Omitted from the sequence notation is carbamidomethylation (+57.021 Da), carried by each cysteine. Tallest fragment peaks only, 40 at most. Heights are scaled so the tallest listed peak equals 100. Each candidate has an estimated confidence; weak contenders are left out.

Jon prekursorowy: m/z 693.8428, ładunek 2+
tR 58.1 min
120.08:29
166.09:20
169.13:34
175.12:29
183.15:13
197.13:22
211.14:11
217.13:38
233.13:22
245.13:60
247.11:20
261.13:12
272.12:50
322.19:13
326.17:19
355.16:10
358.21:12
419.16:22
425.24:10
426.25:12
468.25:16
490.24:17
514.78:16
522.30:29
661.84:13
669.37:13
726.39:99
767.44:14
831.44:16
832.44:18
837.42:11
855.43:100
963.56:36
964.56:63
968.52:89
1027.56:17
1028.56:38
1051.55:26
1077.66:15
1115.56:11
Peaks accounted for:
855.43: y7
726.39: y6
968.52: y8
272.12: b3
175.12: y1
120.08: immonium F
522.30: y4
1051.55: y9-64
233.13: internal M[Oxidation]L-28
419.16: b4
247.11: internal VM[Oxidation]
468.25: b5-64
669.37: y5
322.19: y2
661.84: precursor-64(2+)
261.13: internal M[Oxidation]L
1115.56: y9
837.42: y7-18
355.16: b4-64
Leading candidate: GDVM[Oxidation]LEGFSLFR
ID confidence: high
Molecular formula: C62H95N15O19S
Explained intensity: 55%
Cleavages seen: 8 of 11
Observed mass: 1385.671 Da
Order taken from the database: G1-V3, S9-L10

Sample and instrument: Peptides were generated by digestion with trypsin. Instrument: Q Exactive, HCD.